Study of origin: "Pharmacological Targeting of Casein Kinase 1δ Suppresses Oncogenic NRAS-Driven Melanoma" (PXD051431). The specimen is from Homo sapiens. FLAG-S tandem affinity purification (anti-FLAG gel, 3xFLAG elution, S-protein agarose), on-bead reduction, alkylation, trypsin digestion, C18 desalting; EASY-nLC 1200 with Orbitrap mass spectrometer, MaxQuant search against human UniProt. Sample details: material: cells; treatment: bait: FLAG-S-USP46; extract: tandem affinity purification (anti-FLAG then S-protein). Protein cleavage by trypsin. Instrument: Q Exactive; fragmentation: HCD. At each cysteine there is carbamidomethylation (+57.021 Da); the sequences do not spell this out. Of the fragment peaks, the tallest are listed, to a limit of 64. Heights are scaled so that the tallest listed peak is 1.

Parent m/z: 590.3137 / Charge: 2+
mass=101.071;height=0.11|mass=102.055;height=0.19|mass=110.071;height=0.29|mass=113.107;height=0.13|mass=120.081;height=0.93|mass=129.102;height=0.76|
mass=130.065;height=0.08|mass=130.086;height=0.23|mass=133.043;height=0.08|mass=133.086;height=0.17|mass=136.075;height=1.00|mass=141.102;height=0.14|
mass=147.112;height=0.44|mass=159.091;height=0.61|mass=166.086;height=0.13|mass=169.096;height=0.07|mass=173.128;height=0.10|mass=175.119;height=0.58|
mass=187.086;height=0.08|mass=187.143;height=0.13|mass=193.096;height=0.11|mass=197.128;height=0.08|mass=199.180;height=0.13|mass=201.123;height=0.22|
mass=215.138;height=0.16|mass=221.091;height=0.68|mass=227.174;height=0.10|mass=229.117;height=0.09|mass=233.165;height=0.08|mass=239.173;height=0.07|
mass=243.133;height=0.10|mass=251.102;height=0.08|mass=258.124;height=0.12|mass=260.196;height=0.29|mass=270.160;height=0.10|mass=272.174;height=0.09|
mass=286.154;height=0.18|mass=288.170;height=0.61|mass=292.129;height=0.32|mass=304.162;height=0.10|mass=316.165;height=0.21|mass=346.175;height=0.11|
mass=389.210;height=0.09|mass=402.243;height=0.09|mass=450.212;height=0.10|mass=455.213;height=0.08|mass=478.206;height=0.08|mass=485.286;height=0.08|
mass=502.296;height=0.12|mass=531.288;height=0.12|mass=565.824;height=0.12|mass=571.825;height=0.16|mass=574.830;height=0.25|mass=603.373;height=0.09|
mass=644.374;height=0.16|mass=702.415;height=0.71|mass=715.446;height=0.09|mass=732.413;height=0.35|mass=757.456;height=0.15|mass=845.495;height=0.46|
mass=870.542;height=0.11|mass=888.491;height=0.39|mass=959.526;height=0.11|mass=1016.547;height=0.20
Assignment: YGAWLSLVDR
Certainty: 0.99
Mods: none | Calculated monoisotopic mass: 1178.6084 Da | Mass error: +3.8 ppm | Intensity explained: 35% | Cleavages seen: 7 of 9 | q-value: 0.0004 | From protein: Solute carrier family 12 member 9 (SLC12A9, Q9BXP2) | Residues: 582-591 | Protein's organism: Homo sapiens | Cleavage: one end was not made by the enzyme | Order not fixed by the main ion series: L5-S6, V8-D9
Marked peaks:
| m/z | ion |
|---|---|
| 136.075 | imm. Y |
| 159.091 | imm. W |
| 175.119 | y1 |
| 193.096 | a2 |
| 221.091 | b2 |
| 292.129 | b3 |
| 389.210 | y3 |
| 450.212 | a4 |
| 478.206 | b4 |
| 502.296 | y4 |
| 702.415 | y6 |
| 888.491 | y7 |
| 959.526 | y8 |
| 1016.547 | y9 |